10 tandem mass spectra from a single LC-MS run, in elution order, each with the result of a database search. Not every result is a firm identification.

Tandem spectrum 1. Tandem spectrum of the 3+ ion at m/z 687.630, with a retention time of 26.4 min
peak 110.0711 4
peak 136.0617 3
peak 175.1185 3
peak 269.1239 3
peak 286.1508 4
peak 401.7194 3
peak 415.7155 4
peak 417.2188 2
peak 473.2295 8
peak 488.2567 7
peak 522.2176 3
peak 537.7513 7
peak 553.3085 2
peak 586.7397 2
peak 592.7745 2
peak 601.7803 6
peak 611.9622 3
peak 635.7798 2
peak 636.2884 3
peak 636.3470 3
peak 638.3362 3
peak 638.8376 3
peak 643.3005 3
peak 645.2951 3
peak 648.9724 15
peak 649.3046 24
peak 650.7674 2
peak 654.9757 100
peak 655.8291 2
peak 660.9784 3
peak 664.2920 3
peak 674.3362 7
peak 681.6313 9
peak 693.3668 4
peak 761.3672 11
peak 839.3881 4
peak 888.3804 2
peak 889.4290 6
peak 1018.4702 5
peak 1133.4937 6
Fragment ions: 110.0711 = immonium H, 175.1185 = y1, 269.1239 = b2-NH3, 286.1508 = b2, 415.7155 = b8-H3PO4^2+, 417.2188 = y3, 473.2295 = b9-H3PO4^2+, 488.2567 = y4, 522.2176 = b9^2+, 537.7513 = b10-H3PO4^2+, 553.3085 = b5, 586.7397 = b10^2+, 601.7803 = b11-H3PO4^2+, 635.7798 = y10^2+, 636.3470 = b6-H3PO4, 645.2951 = b12-H3PO4^2+, 650.7674 = b11^2+, 654.9757 = prec-H3PO4^3+, 664.2920 = y11^2+, 674.3362 = y5, 681.6313 = prec-H2O^3+, 693.3668 = b7-H3PO4, 761.3672 = y6, 839.3881 = y15-H3PO4^2+, 888.3804 = y15^2+, 889.4290 = y7, 1018.4702 = y8, 1133.4937 = y9
Matches:
- ERPVAT[Phospho]GHDEQSWAQNR, 0.90
Neutral mass: 2059.868 Da; Order not fixed by the main ion series: E1-R2, P3-A5, Q15-N16

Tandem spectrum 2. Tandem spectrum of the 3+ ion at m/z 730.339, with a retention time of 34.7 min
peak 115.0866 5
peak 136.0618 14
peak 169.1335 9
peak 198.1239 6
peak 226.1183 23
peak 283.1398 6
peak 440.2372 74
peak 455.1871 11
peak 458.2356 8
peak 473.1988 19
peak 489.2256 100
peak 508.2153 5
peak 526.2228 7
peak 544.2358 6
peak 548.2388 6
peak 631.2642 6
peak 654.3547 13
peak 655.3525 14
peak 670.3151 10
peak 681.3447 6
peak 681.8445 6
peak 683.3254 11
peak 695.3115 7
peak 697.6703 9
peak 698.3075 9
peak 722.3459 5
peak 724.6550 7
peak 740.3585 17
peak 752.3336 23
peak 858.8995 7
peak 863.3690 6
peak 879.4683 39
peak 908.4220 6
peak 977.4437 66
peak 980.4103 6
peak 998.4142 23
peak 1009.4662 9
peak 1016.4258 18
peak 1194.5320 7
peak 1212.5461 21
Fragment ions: 198.1239 = QP-CO internal, 226.1183 = QP internal, 283.1398 = PQG internal, 440.2372 = y10-H3PO4^2+, 455.1871 = b5-H2O, 473.1988 = b5, 489.2256 = y10^2+, 544.2358 = PQSGSS internal, 654.3547 = y8-H3PO4, 670.3151 = a7, 695.3115 = y7, 697.6703 = prec-H3PO4^3+, 698.3075 = b7, 724.6550 = prec-NH3^3+, 752.3336 = y8, 858.8995 = y18^2+, 863.3690 = y9-NH3, 879.4683 = y10-H3PO4, 977.4437 = y10, 998.4142 = b11-H2O, 1016.4258 = b11, 1194.5320 = b13-H2O, 1212.5461 = b13
Matches:
- ADGTQPQSGSSPVPQGPAGAT[Phospho]AK, 0.90
Neutral mass: 2187.995 Da; Order not fixed by the main ion series: A1-Q5, P6-Q7, S8-S11, P12-V13, P14-Q15, P17-K23

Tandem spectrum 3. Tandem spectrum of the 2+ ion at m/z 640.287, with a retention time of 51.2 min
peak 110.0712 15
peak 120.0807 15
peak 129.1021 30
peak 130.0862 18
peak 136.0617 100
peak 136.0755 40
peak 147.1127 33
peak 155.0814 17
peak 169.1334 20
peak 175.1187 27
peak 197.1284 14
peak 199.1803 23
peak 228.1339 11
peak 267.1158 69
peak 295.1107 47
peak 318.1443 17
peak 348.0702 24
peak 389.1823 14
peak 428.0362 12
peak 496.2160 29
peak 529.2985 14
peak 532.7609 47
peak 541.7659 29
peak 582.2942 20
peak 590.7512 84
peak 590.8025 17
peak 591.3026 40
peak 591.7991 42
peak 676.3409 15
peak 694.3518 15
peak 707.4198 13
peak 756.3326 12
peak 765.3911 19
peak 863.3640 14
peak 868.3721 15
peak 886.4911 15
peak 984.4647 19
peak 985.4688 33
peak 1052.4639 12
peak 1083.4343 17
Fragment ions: 136.0755 = immonium Y, 169.1334 = a2, 175.1187 = y1, 197.1284 = b2, 318.1443 = PGY internal, 389.1823 = PGYA internal, 541.7659 = y10-H3PO4^2+, 590.7512 = y10^2+, 591.3026 = prec-H3PO4^2+, 591.7991 = prec-H3PO4^2+ iso1, 694.3518 = y6-H3PO4, 765.3911 = y7-H3PO4, 863.3640 = y7, 985.4688 = y9-H3PO4, 1083.4343 = y9
Matches:
- VPGYAS[Phospho]SSLYR, 0.45
- VPGYASS[Phospho]SLYR, 0.35
- VPGYASSS[Phospho]LYR, 0.20
Neutral mass: 1278.559 Da

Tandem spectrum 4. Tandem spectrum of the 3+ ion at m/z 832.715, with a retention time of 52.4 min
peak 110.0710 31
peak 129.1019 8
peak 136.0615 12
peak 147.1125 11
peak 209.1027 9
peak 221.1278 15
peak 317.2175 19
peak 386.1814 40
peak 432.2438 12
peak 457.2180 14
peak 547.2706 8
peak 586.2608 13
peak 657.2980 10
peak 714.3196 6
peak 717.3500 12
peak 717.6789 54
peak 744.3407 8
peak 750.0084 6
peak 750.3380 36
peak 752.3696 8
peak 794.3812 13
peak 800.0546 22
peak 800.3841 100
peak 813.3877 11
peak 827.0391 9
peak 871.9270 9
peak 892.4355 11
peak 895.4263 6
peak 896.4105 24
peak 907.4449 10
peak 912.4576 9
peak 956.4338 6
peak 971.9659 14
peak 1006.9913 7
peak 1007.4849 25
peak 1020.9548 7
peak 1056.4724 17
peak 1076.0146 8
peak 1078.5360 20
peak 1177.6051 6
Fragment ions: 110.0710 = immonium H, 129.1019 = y1-H2O, 147.1125 = y1, 221.1278 = a2, 317.2175 = y3, 386.1814 = b3, 457.2180 = b4, 586.2608 = b5, 657.2980 = b6, 714.3196 = b7, 744.3407 = b14^2+, 750.0084 = y21^3+, 752.3696 = b15-H3PO4^2+, 800.0546 = prec-H3PO4^3+, 813.3877 = b8, 827.0391 = prec-NH3^3+, 895.4263 = y8, 912.4576 = b9, 1006.9913 = y20-H3PO4^2+
Matches:
- TFHAEAGVVISAS[Phospho]HNPHDDNGIK, 0.50
- TFHAEAGVVIS[Phospho]ASHNPHDDNGIK, 0.50
Neutral mass: 2495.123 Da

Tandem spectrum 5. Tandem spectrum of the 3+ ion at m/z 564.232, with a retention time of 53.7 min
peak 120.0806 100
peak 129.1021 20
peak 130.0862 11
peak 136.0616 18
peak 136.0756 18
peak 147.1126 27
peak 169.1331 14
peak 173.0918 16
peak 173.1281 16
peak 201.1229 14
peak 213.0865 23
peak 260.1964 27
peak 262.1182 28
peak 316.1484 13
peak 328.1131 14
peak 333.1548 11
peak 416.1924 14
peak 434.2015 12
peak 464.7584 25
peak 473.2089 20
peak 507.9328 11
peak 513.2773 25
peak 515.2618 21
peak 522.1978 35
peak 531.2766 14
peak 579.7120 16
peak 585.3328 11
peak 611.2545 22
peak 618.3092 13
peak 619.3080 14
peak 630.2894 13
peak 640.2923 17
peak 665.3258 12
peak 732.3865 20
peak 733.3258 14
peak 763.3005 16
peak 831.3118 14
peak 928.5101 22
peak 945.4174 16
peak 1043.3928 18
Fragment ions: 120.0806 = immonium F, 129.1021 = y1-H2O, 130.0862 = y1-NH3, 147.1126 = y1, 173.0918 = AT internal, 173.1281 = TV-CO internal, 201.1229 = TV internal, 213.0865 = DP internal, 260.1964 = y2, 262.1182 = b3, 316.1484 = TVD internal, 328.1131 = DPD internal, 333.1548 = b4, 416.1924 = b5-H2O, 434.2015 = b5, 473.2089 = y9-H3PO4^2+, 515.2618 = b6-H2O, 522.1978 = y9^2+, 531.2766 = y5-H3PO4, 579.7120 = y10^2+, 618.3092 = y6-H3PO4, 630.2894 = b7-H2O, 831.3118 = y7, 945.4174 = y9-H3PO4, 1043.3928 = y9
Matches:
- GGFATVDPDDSS[Phospho]SDIK, 0.50
- GGFATVDPDDSSS[Phospho]DIK, 0.45
- GGFATVDPDDS[Phospho]SSDIK, 0.05
Neutral mass: 1689.674 Da

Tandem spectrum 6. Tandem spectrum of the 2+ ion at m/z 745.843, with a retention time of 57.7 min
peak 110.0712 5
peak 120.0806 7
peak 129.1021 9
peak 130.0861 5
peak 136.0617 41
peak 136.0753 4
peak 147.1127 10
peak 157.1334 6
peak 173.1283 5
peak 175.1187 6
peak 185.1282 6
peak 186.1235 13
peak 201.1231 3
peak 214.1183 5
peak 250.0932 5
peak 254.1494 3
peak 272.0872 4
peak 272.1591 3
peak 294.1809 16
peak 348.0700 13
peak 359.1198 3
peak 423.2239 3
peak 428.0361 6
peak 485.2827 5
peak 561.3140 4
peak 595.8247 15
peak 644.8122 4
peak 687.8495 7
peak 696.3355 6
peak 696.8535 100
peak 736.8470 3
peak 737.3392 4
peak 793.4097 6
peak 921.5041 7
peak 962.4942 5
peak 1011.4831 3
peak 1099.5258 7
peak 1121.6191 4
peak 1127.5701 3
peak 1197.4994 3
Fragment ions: 120.0806 = immonium F, 129.1021 = y1-H2O, 130.0861 = y1-NH3, 147.1127 = y1, 173.1283 = SL-CO internal, 201.1231 = SL internal, 272.0872 = b3-H3PO4, 294.1809 = y2, 359.1198 = b4-H3PO4, 423.2239 = y3, 561.3140 = y9^2+, 595.8247 = y10-H3PO4^2+, 644.8122 = y10^2+, 696.8535 = prec-H3PO4^2+, 793.4097 = y6, 921.5041 = y7, 1099.5258 = b10-H3PO4, 1121.6191 = y9, 1197.4994 = b10
Matches:
- SDS[Phospho]SLKQELEFK, 0.98
Neutral mass: 1489.671 Da; Order not fixed by the main ion series: S1-D2, S4-L5, Q7-L9

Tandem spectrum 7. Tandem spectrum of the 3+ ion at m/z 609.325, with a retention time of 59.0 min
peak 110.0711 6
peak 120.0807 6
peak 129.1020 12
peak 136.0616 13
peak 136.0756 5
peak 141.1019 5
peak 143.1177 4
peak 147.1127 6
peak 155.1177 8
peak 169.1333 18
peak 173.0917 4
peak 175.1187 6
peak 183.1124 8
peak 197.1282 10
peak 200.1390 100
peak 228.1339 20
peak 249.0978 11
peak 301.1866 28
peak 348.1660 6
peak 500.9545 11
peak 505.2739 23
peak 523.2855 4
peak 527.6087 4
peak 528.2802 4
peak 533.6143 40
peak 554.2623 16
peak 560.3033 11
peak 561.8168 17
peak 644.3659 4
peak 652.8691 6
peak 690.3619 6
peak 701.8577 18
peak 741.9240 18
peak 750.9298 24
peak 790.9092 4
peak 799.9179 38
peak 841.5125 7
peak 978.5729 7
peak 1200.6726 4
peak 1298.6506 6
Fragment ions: 110.0711 = immonium H, 129.1020 = y1-H2O, 147.1127 = y1, 169.1333 = PV-CO internal, 197.1282 = PV internal, 200.1390 = a2, 228.1339 = b2, 301.1866 = y3, 533.6143 = y15^3+, 652.8691 = y13-H3PO4^2+, 701.8577 = y13^2+, 750.9298 = y15-H3PO4^2+, 790.9092 = y15-H2O^2+, 799.9179 = y15^2+, 841.5125 = y8, 978.5729 = y9
Matches:
- NIPVGS[Phospho]TVHGIELKPGK, 0.50
- NIPVGST[Phospho]VHGIELKPGK, 0.40
Neutral mass: 1824.953 Da

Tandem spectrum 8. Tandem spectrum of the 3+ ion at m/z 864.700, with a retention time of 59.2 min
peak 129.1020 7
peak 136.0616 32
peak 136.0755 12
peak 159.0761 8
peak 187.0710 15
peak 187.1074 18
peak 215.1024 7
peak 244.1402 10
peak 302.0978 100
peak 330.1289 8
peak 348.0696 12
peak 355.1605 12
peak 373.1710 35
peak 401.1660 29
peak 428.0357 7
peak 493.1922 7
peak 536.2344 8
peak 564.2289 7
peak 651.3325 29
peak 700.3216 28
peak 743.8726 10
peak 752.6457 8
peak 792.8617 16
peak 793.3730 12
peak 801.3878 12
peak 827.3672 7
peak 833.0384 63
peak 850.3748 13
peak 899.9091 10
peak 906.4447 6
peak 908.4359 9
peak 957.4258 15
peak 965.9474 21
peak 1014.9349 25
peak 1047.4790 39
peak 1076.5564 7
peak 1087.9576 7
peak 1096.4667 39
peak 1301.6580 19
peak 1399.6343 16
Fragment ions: 136.0755 = immonium Y, 159.0761 = a2, 187.0710 = b2, 187.1074 = DV-CO internal, 215.1024 = DV internal, 244.1402 = y2-H3PO4, 302.0978 = b3, 330.1289 = DDV internal, 373.1710 = a4, 401.1660 = b4, 493.1922 = DDVY internal, 536.2344 = a5, 564.2289 = b5, 651.3325 = y12-H3PO4^2+, 700.3216 = y12^2+, 743.8726 = y14-H3PO4^2+, 792.8617 = y14^2+, 801.3878 = y15-H3PO4^2+, 850.3748 = y15^2+, 899.9091 = y16^2+, 906.4447 = y8-H3PO4, 908.4359 = y17-H3PO4^2+, 957.4258 = y17^2+, 965.9474 = y18-H3PO4^2+, 1014.9349 = y18^2+, 1047.4790 = y19-H3PO4^2+, 1076.5564 = y10-H3PO4, 1087.9576 = y19-NH3^2+, 1096.4667 = y19^2+, 1301.6580 = y12-H3PO4, 1399.6343 = y12
Matches:
- ADDVYDDVDGQPQGLTGNDFKS[Phospho]R, 0.90
- ADDVYDDVDGQPQGLT[Phospho]GNDFKSR, 0.10
Neutral mass: 2591.078 Da; Order not fixed by the main ion series: A1-D2, G10-Q11, P12-R23

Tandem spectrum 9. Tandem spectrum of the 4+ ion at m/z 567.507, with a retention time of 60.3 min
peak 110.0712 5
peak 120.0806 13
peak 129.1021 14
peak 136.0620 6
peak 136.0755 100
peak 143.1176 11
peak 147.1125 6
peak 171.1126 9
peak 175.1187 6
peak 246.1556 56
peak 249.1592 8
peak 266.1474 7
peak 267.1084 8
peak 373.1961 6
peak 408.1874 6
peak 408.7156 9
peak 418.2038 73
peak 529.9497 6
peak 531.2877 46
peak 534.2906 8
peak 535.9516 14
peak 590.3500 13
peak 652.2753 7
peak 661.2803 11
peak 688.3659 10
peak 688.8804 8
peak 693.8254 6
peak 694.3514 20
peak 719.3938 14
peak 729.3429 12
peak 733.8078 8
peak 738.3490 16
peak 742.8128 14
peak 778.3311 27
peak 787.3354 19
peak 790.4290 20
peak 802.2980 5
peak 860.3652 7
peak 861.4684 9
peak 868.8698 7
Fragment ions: 110.0712 = immonium H, 136.0755 = immonium Y, 143.1176 = LG-CO internal, 171.1126 = LG internal, 175.1187 = y1, 246.1556 = y2, 266.1474 = y5^2+, 267.1084 = b2, 418.2038 = y4, 531.2877 = y5, 661.2803 = b11-H2O^2+, 694.3514 = y6, 738.3490 = b13-H3PO4^2+, 742.8128 = b12-H2O^2+, 778.3311 = b13-H2O^2+, 787.3354 = b13^2+, 868.8698 = b14^2+
Matches:
- EHSDKPLHDIS[Phospho]YAYLGDAR, 0.40
- EHS[Phospho]DKPLHDISYAYLGDAR, 0.40
- EHSDKPLHDISY[Phospho]AYLGDAR, 0.10
Neutral mass: 2265.999 Da

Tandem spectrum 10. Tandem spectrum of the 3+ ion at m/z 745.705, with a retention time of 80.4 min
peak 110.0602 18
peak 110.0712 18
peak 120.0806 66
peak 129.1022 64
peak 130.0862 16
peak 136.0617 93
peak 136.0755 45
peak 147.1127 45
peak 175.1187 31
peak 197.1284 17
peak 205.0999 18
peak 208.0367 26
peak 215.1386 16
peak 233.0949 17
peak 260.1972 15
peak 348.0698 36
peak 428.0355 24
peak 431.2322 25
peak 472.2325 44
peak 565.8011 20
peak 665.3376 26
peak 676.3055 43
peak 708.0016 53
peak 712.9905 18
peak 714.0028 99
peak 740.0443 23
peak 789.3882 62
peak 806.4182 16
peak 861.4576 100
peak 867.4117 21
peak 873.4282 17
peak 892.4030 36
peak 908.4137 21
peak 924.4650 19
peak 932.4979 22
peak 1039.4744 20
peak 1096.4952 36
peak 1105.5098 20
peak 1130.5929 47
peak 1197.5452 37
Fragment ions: 120.0806 = immonium F, 175.1187 = y1, 205.0999 = a2, 233.0949 = b2, 431.2322 = y9^2+, 565.8011 = y12^2+, 665.3376 = y7, 861.4576 = y9, 932.4979 = y10, 1105.5098 = b9, 1130.5929 = y12
Matches:
- TMLKWGEMQPTAPVFAAGGSR, 0.90
Neutral mass: 2234.093 Da; Order not fixed by the main ion series: T1-M2, L3-Q9, P10-T11, P13-V14, F15-S20

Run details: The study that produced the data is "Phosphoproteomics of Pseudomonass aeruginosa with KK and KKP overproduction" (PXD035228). Organism: Pseudomonas aeruginosa PAO1. The sample: strain: PAO1; genotype: overexpression of pfkA-pfkB-pfpC (KKP) from pHERD20T; treatment: L-arabinose induction; medium: LB with ampicillin. For digestion, trypsin was used. Fragmentation by HCD; spectra measured on Q Exactive HF.